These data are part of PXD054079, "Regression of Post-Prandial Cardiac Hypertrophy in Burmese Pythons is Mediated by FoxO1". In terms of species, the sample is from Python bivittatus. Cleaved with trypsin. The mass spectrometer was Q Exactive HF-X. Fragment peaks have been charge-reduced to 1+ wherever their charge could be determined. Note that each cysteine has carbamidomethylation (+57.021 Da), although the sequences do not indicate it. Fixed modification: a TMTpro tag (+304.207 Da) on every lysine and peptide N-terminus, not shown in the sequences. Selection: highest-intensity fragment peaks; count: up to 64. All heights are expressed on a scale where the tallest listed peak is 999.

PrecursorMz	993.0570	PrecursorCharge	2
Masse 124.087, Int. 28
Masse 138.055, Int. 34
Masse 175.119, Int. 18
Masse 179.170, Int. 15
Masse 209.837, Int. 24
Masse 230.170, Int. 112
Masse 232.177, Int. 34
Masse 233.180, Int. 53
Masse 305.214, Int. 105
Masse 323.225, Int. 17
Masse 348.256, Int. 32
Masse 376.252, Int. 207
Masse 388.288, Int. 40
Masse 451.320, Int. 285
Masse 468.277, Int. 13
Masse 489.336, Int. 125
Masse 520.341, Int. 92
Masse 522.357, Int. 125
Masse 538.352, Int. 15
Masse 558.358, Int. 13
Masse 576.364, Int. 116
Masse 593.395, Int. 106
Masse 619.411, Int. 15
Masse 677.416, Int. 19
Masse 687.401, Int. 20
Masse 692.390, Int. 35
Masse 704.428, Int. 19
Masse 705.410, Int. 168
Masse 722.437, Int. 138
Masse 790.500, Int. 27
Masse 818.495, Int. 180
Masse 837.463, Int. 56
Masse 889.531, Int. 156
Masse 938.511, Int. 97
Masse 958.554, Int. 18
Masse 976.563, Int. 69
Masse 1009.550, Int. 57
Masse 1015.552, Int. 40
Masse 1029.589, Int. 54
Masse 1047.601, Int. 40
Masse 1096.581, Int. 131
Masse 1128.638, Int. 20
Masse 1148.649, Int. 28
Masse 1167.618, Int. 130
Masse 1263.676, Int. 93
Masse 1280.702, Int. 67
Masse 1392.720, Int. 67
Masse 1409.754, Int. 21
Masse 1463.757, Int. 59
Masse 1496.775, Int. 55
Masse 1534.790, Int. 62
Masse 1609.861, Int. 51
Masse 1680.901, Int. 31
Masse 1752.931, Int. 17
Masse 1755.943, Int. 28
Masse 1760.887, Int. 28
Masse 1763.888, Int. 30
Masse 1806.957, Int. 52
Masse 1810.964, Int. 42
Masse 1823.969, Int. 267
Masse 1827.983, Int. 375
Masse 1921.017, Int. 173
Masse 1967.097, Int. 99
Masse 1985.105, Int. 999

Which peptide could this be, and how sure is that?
{"ALSELASATDEAAK": 0.99}

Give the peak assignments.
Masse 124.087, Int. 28 ?
Masse 138.055, Int. 34 ?
Masse 175.119, Int. 18 ?
Masse 179.170, Int. 15 ?
Masse 209.837, Int. 24 ?
Masse 230.170, Int. 112 ?
Masse 232.177, Int. 34 ?
Masse 233.180, Int. 53 ?
Masse 305.214, Int. 105 whole tag
Masse 323.225, Int. 17 ?
Masse 348.256, Int. 32 a1
Masse 376.252, Int. 207 b1
Masse 388.288, Int. 40 ?
Masse 451.320, Int. 285 y1
Masse 468.277, Int. 13 ?
Masse 489.336, Int. 125 b2
Masse 520.341, Int. 92 ?
Masse 522.357, Int. 125 y2
Masse 538.352, Int. 15 ?
Masse 558.358, Int. 13 b3-H2O
Masse 576.364, Int. 116 b3
Masse 593.395, Int. 106 y3
Masse 619.411, Int. 15 ?
Masse 677.416, Int. 19 a4
Masse 687.401, Int. 20 b4-H2O
Masse 692.390, Int. 35 ?
Masse 704.428, Int. 19 y4-H2O
Masse 705.410, Int. 168 b4
Masse 722.437, Int. 138 y4
Masse 790.500, Int. 27 a5
Masse 818.495, Int. 180 b5
Masse 837.463, Int. 56 y5
Masse 889.531, Int. 156 b6
Masse 938.511, Int. 97 y6
Masse 958.554, Int. 18 b7-H2O
Masse 976.563, Int. 69 b7
Masse 1009.550, Int. 57 y7
Masse 1015.552, Int. 40 ?
Masse 1029.589, Int. 54 b8-H2O
Masse 1047.601, Int. 40 b8
Masse 1096.581, Int. 131 y8
Masse 1128.638, Int. 20 ?
Masse 1148.649, Int. 28 b9
Masse 1167.618, Int. 130 y9
Masse 1263.676, Int. 93 b10
Masse 1280.702, Int. 67 y10
Masse 1392.720, Int. 67 b11
Masse 1409.754, Int. 21 y11
Masse 1463.757, Int. 59 b12
Masse 1496.775, Int. 55 y12
Masse 1534.790, Int. 62 b13
Masse 1609.861, Int. 51 y13
Masse 1680.901, Int. 31 ?
Masse 1752.931, Int. 17 ?
Masse 1755.943, Int. 28 ?
Masse 1760.887, Int. 28 ?
Masse 1763.888, Int. 30 ?
Masse 1806.957, Int. 52 ?
Masse 1810.964, Int. 42 ?
Masse 1823.969, Int. 267 ?
Masse 1827.983, Int. 375 ?
Masse 1921.017, Int. 173 ?
Masse 1967.097, Int. 99 ?
Masse 1985.105, Int. 999 precursor